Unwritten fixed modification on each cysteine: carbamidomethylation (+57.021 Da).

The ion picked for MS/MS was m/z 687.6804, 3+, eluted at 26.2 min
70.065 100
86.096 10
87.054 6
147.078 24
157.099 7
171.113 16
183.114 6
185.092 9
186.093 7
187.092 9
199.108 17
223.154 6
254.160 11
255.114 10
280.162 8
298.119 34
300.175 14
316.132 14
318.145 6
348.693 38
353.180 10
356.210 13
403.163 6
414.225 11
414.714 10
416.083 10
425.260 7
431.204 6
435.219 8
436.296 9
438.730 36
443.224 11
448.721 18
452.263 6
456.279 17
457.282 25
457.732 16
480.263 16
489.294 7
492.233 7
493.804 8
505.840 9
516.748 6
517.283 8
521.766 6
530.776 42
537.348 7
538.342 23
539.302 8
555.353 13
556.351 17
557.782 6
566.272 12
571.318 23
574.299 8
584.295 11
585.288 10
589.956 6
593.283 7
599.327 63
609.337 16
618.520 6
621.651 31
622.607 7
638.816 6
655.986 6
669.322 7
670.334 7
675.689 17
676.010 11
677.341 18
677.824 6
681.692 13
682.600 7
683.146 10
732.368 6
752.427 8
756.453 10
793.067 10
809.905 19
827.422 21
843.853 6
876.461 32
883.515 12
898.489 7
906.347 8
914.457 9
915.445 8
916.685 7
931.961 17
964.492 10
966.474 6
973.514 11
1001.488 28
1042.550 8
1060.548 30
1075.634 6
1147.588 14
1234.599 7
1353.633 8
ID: RPTPFPMSSPSPALDFWK (almost certain)
Elemental formula: C97H141N23O25S | Precursor mass error: +0.2 ppm | Cleavages seen: 10 of 17
Fragment annotation: 70.07 [Imm-P], 599.33 [b5], 530.78 [y9 2+], 348.69 [b6 2+], 438.73 [y7 2+], 876.46 [y7], 1060.55 [y9], 1001.49 [b9], 827.42 [b7], 677.34 [b13 2+], 448.72 [b8-H2O 2+], 199.11 [internal PT], 480.26 [y3], 457.73 [b8 2+], 171.11 [internal PT-CO], 1147.59 [y10], 316.13 [internal PMS], 584.30 [b11-H2O 2+], 254.16 [b2], 86.10 [Imm-L/I], 353.18 [internal PSPA], 185.09 [internal SP], 914.46 [b8], 574.30 [y10 2+], 1042.55 [y9-H2O], 593.28 [b11 2+], 492.23 [b9-H2O 2+], 1234.60 [y11], 403.16 [internal PMSS], 452.26 [b4], 521.77 [y9-H2O 2+]

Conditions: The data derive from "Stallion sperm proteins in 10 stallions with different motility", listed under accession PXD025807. The origin of the sample is Equus caballus. Proteins were subjected to digestion with trypsin. Peptide fragmentation: CID.